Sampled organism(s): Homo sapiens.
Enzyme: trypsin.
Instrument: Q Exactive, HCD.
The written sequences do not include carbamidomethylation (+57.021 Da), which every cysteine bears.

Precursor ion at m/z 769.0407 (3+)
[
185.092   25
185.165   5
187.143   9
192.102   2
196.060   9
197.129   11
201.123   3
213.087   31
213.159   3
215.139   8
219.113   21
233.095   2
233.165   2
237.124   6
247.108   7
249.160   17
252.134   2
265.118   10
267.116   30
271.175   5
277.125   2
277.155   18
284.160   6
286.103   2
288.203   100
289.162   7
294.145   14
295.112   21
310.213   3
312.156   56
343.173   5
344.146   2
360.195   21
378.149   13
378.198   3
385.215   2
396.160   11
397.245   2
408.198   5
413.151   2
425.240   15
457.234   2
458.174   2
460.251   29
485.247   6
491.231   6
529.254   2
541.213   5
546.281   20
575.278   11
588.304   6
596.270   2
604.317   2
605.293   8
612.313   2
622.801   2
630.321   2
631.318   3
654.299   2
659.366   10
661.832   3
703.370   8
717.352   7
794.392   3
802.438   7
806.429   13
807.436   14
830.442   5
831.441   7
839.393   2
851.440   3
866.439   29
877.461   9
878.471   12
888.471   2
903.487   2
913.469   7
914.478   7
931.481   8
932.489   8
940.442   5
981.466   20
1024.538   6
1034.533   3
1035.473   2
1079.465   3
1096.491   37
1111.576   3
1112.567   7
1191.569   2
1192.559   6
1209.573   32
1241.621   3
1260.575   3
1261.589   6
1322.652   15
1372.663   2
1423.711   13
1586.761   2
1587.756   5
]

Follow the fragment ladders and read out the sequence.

The precursor, m/z 769.0407 with charge state 3+, has neutral mass 2304.100 Da.

y series from the C-terminal end, starting value H2O + H+ (19.018):
y2 288.203: +269.185 = maybe L/I + R; order not shown
y4 460.251: +172.048 = maybe D + G; order not shown
y5 575.278: +115.027 = D
y6 703.370: +128.092 = K
y7 866.439: +163.069 = Y
y8 981.466: +115.027 = D
y9 1096.491: +115.025 = D
y10 1209.573: +113.082 = L/I
y11 1322.652: +113.079 = L/I
y12 1423.711: +101.059 = T
y13 1586.761: +163.050 = Y
MH+ - last y ion: 718.35 = a gap of unknown composition

Start at 1.007 (a proton) and follow the b series from the N-terminus:
b2 213.087: +212.080 = maybe D + P; order not shown
b3 312.156: +99.069 = V
b4 425.240: +113.084 = L/I
b5 588.304: +163.064 = Y

Given the precursor mass, the b ion at 588.304 and the y ion at 1586.761 break bonds that are 131.05 apart: M

These steps get as far as (212.080 Da)VLYMYTLLDDYKD(172.048 Da)(269.185 Da), leaving the gaps open. Any L could be I.

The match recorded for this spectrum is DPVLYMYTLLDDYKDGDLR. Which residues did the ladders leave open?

DP weighs 212.080, for the gap of 212.080.
GD weighs 172.048, for the gap of 172.048.
LR weighs 269.185, for the gap of 269.185.
The peptide's calculated mass is 2304.098 Da.

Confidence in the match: almost certain
Fragment matches:
- 288.203: y2
- 312.156: b3
- 1096.491: y9
- 1209.573: y10
- 213.087: b2
- 267.116: int YM-CO
- 866.439: y7
- 460.251: y4
- 185.092: a2
- 295.112: int YM
- 981.466: y8
- 277.155: int LY
- 249.160: int LY-CO
- 1322.652: y11
- 425.240: b4
- 294.145: b3-H2O
- 1423.711: y12
- 378.149: int MYT-H2O
- 197.129: int PV
- 575.278: y5
- 396.160: int MYT
- 265.118: int YT
- 187.143: int TL-CO
- 703.370: y6
- 215.139: int TL
- 605.293: y10++
- 247.108: int YT-H2O
- 284.160: a3
- 491.231: y8++
- 1192.559: y10-NH3
- 588.304: b5
- 237.124: int YT-CO
- 408.198: int LYM
- 271.175: y2-NH3
- 1587.756: y13 isotope
- 185.165: int VL-CO
- 1079.465: y9-NH3
- 310.213: int PVL
- 661.832: y11++
- 213.159: int VL
- 1586.761: y13
- 458.174: int YMY
- 1191.569: y10-H2O
- 344.146: int LDD
- 385.215: y3-H2O
- 604.317: int PVLYM
- 397.245: a4